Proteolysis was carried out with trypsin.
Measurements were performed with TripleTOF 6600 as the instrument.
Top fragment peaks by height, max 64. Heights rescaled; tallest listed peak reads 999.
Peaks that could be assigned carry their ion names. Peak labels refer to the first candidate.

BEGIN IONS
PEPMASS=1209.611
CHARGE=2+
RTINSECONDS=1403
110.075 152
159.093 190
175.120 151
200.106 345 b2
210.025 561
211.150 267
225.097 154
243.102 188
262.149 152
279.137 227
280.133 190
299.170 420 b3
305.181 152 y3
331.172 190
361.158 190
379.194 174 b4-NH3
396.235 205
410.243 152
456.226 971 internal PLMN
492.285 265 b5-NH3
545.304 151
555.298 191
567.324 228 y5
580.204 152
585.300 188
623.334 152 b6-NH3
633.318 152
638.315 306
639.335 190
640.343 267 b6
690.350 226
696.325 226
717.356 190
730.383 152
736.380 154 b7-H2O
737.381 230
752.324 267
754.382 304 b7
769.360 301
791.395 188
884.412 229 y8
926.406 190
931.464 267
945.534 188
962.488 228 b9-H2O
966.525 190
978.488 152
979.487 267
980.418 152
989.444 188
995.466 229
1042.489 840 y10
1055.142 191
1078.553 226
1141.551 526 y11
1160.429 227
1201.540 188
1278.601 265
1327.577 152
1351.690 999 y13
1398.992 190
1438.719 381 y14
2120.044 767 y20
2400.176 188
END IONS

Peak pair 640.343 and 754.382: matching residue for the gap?
The gap comes to 114.039. The residue that fits is asparagine (N), residue mass 114.043.

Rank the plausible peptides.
{"QAVPLMNPESPIVGTGMEYVSAK": "confident"}

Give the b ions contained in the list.
b2, b3, b6 and b7.

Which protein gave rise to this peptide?
DNA-directed RNA polymerase subunit beta (rpoB, Q6HPR6), residues 645 to 667.

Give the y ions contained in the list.
y3, y5, y8, y10, y11, y13, y14 and y20.

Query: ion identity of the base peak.
At m/z 1351.690 the ion is y13, which denotes the last 13 residues (PIVGTGMEYVSAK), charge 1+.